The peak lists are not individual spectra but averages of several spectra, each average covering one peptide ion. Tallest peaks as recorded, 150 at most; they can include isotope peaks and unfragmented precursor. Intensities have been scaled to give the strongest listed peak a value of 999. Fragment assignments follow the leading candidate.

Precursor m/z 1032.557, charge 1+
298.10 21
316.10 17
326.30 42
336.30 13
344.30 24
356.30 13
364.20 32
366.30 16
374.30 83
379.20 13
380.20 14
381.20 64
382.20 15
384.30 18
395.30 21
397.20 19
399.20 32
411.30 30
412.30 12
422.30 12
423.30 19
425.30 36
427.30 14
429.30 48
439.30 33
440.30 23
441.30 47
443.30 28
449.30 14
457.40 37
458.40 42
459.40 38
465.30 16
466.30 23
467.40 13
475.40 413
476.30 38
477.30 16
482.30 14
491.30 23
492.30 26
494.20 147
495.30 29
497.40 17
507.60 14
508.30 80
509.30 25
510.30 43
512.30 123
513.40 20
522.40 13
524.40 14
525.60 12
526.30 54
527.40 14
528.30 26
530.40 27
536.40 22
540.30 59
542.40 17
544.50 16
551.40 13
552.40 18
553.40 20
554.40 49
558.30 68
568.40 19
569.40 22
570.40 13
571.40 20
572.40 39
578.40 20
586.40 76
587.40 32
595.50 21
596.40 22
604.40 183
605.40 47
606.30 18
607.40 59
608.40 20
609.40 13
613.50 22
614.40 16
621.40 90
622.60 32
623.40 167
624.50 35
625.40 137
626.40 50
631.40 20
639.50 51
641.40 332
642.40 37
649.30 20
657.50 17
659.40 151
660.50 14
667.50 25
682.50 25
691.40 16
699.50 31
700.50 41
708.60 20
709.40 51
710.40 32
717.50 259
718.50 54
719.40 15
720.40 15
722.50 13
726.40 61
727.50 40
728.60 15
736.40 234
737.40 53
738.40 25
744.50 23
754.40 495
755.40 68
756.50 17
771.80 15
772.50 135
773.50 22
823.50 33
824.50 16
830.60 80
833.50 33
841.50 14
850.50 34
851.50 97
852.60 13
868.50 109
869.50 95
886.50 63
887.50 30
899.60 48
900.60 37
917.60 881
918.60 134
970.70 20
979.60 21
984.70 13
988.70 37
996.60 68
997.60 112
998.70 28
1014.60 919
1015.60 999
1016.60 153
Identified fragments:
374.30 y3
475.40 y4
604.40 y5
717.50 y6
830.60 y7
917.60 y8
659.40 b6
772.50 b7
641.40 b6-H2O
754.40 b7-H2O
868.50 b8-H2O
1014.60 parent-H2O
1015.60 parent-NH3
476.30 y4+i
605.40 y5+i
642.40 b6-H2O+i
660.50 b6+i
718.50 y6+i
755.40 b7-H2O+i
773.50 b7+i
918.60 y8+i
Peptide call: DSILETLNK
P(correct): 99%
Calculated monoisotopic mass: 1031.5499 Da
Taxon: Rattus norvegicus

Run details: Organism(s): Rattus norvegicus. Fragmentation was carried out by CID. Fragments were measured at unit resolution, so match them within 0.5 m/z.